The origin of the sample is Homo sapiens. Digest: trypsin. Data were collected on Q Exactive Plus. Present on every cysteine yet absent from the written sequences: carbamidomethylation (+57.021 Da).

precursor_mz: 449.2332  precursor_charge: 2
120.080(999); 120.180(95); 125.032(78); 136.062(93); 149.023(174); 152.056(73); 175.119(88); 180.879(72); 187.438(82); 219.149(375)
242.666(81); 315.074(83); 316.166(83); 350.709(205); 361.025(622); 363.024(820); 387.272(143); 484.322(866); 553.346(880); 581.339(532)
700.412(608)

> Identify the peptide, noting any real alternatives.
{"Y(ph)AVPVLR": 0.98}

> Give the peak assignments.
484.322  y4
387.272  y3
175.119  y1
315.074  b2
242.666  y4 2+

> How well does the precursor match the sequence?
m/z calculated: 449.2333. Resulting error: -0.3 ppm.

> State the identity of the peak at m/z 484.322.
m/z 484.322 is assigned as y4, that is, the last 4 residues (PVLR), charge 1+.

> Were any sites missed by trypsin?
The peptide contains none.